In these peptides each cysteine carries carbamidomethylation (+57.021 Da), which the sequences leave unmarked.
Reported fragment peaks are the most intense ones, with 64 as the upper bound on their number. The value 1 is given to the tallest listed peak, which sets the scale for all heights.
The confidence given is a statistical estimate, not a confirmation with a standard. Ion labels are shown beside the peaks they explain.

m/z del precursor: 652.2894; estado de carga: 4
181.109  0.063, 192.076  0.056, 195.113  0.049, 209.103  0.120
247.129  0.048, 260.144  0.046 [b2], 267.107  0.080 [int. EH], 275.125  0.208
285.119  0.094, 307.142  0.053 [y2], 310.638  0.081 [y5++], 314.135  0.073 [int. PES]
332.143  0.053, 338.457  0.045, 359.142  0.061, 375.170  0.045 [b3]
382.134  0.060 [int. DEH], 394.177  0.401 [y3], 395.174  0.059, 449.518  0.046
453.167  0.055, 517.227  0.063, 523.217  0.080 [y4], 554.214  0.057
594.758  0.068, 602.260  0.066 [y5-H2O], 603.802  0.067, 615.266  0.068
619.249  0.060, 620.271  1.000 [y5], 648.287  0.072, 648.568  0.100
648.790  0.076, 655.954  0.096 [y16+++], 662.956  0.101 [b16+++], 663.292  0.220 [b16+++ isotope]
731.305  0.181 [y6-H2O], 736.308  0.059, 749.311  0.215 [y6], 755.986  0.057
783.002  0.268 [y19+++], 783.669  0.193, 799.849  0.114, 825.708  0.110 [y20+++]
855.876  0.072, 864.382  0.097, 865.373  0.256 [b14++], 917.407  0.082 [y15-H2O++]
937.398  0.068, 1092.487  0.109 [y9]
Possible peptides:
#1 MKDEHNQEHDHLSQKEPESCK (confidence 99%)
Modified residues: only the fixed ones | Explained intensity: 62% | Species: Helicobacter pylori | Neutral mass: 2605.128 Da | Residues the ladder does not order: E4-H5, N6-L12, S13-Q14, C20-K21

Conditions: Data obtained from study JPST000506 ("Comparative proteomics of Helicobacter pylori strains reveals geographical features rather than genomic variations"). Sample details: organism: Helicobacter pylori. Proteolysis: trypsin.